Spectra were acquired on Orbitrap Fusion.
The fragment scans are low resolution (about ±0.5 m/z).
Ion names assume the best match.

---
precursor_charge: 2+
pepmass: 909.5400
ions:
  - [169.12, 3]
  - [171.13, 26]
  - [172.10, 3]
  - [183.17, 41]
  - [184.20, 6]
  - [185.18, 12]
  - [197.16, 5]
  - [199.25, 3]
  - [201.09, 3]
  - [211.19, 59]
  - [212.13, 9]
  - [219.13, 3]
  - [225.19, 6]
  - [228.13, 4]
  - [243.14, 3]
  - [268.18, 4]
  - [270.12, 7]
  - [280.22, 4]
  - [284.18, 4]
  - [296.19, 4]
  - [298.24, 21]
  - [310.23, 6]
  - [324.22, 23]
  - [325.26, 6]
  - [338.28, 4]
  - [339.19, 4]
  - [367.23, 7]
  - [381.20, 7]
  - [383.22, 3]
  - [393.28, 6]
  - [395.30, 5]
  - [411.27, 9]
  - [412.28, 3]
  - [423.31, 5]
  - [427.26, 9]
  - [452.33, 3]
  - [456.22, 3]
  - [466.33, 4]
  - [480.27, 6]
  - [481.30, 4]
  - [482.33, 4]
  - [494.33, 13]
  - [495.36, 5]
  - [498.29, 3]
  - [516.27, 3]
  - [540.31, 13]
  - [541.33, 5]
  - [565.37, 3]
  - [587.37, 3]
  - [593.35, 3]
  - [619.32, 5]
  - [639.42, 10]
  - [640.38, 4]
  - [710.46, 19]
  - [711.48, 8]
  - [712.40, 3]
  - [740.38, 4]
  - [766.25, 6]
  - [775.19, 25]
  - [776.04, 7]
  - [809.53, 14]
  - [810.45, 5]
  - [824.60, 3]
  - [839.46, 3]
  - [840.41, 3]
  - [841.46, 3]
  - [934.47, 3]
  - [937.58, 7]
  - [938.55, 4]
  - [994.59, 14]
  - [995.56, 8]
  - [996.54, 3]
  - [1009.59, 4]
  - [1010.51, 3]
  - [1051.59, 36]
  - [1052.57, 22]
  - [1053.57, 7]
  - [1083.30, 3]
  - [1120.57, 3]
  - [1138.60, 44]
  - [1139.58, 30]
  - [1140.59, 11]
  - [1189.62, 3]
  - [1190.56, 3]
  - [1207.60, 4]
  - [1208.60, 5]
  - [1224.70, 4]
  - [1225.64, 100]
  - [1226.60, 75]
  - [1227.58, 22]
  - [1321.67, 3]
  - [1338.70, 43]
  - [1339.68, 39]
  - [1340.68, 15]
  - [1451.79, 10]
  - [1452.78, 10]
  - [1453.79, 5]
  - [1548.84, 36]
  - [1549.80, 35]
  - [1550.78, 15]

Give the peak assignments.
y12 1225.64
y12 13C 1226.60
y11 1138.60
y13 1338.70
y13 13C 1339.68
y10 1051.59
y15 1548.84
y15 13C 1549.80
y11 13C 1139.58
b2 171.13
y15++ 775.19
y10 13C 1052.57
y2 298.24
y6 710.46
y7 809.53
y9 994.59
y4 540.31
y1 185.18
y14 13C 1452.78
y14 1451.79
y5 639.42
y3 427.26
y6 13C 711.48
y9 13C 995.56
b3 270.12
y8 937.58
b4 367.23
b5 480.27
y4 13C 541.33
y7 13C 810.45
y12-NH3 1208.60
y12-H2O 1207.60
y8 13C 938.55
y5 13C 640.38
b11 1009.59
y2-H2O 280.22
b6 593.35
y13-NH3 1321.67
a6 565.37
a5 452.33
y11-H2O 1120.57
b11 13C 1010.51

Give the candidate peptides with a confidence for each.
VAVPLLSSGGQVAVLELR(+10)
Match confidence: almost certain

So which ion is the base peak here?
m/z 1225.64 is y12: the last 12 residues (SSGGQVAVLELR), charge 1+.

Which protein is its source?
Coronin-7 (CORO7, P57737), residues 511 to 528.